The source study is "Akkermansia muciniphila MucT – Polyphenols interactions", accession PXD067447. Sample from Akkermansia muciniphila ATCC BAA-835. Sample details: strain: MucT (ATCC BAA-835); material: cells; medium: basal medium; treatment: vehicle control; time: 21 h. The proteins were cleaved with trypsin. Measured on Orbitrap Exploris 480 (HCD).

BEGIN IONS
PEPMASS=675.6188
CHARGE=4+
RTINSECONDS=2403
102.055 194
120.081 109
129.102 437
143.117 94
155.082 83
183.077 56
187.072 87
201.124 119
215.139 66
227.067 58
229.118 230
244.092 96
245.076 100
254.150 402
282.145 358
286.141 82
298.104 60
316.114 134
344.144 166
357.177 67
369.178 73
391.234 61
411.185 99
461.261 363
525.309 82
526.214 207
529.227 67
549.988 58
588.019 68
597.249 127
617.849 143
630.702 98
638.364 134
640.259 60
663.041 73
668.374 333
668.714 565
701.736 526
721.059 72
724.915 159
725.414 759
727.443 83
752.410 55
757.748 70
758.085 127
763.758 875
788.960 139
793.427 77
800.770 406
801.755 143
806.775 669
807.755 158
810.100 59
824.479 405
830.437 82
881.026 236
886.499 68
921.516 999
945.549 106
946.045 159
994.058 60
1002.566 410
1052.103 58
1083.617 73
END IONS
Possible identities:
- (pyro)-QAVEDAVNEIAKITGQKPSVTYARK (confident, 99%)
Mods: cyclisation to pyroglutamate on the N-terminus | Monoisotopic mass: 2698.4290 Da | Share of listed intensity explained: 84% | Protein match: Large ribosomal subunit protein uL5 (rplE, B2UQM3) | Protein positions: 50-74 | Organism: Akkermansia muciniphila
What each peak is: y5+ at 638.364 | y8+ at 921.516 | y8++ at 461.261 | y9++ at 525.309 | y11++ at 617.849 | y12++ at 668.374 | y13++ at 724.915 | y14++ at 788.960 | y15++ at 824.479 | y15+++ at 549.988 | y16++ at 881.026 | y17++ at 945.549 | y17+++ at 630.702 | y18++ at 1002.566 | y18+++ at 668.714 | y19++ at 1052.103 | y19+++ at 701.736 | y20+++ at 725.414 | y21+++ at 763.758 | y22+++ at 806.775 | b2+ at 183.077 | b3+ at 282.145 | b4+ at 411.185 | b5+ at 526.214 | b6+ at 597.249 | y1-H2O+ at 129.102 | y18-NH3++ at 994.058 | a2+ at 155.082 | a3+ at 254.150 | int DA at 187.072 | int VT at 201.124 | int IT at 215.139 | int ED-H2O at 227.067 | int VE at 229.118 | int NE at 244.092 | int ED at 245.076 | int DAV at 286.141 | int EDA-H2O at 298.104 | int EDA at 316.114 | int VED at 344.144 | int NEI at 357.177 | immonium E at 102.055 | y17++ 13C at 946.045